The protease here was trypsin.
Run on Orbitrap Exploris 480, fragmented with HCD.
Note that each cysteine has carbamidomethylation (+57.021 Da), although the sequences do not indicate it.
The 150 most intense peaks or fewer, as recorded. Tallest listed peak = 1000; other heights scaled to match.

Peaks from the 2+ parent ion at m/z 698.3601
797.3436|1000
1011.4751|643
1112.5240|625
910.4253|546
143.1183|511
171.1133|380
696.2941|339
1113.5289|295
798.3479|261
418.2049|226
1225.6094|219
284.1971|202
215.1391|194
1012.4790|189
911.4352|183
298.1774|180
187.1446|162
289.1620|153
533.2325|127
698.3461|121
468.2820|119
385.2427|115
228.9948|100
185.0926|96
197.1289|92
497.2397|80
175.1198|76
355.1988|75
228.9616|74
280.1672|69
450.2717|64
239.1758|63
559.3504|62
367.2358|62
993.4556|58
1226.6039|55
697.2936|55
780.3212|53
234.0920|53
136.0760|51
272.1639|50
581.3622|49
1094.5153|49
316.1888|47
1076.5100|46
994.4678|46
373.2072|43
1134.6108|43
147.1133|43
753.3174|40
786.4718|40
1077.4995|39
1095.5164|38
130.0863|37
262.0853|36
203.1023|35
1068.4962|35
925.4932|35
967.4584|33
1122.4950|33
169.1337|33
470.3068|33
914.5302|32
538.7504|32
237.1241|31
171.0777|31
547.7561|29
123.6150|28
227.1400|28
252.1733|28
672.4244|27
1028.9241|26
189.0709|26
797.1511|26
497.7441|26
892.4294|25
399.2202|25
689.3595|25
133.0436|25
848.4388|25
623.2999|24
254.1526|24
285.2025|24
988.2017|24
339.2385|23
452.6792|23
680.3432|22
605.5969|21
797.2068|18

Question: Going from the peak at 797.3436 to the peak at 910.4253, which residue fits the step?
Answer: The gap is 113.0817, which matches leucine or isoleucine (L/I), residue mass 113.0841.

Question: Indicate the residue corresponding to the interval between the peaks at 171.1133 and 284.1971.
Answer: Peak-to-peak difference 113.0838; matches leucine or isoleucine (L/I), residue mass 113.0841.

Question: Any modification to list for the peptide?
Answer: Modifications to report: none.

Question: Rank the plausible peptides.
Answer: GILTTITYDENR
ID confidence: firm

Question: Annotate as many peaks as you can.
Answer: y6 (797.34) | y8 (1011.48) | y9 (1112.52) | y7 (910.43) | a2 (143.12) | b2 (171.11) | y5 (696.29) | y9 13C (1113.53) | y6 13C (798.35) | y3 (418.20) | y10 (1225.61) | b3 (284.20) | LT internal (215.14) | y8 13C (1012.48) | y7 13C (911.44) | LTT-H2O internal (298.18) | LT-CO internal (187.14) | y2 (289.16) | y4 (533.23) | b5-H2O (468.28) | b4 (385.24) | TT-H2O internal (185.09) | LT-H2O internal (197.13) | y8-H2O²⁺ (497.24) | y1 (175.12) | b4-H2O (367.24) | y8-H2O (993.46) | y10 13C (1226.60) | y5 13C (697.29) | y6-NH3 (780.32) | imm. Y (136.08) | b6-H2O (581.36) | y9-H2O (1094.52) | LTT internal (316.19) | y8-H2O 13C (994.47) | y9-H2O 13C (1095.52) | TT internal (203.10) | y9-H2O²⁺ (547.76) | y8-H2O²⁺ 13C (497.74) | precursor-H2O²⁺ (689.36) | b3 13C (285.20)

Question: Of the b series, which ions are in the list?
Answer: b2, b3 and b4.

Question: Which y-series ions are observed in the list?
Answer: y1, y2, y3, y4, y5, y6, y7, y8, y9 and y10.

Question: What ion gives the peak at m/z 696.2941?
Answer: m/z 696.2941: y5, the last 5 residues (YDENR), charge 1+.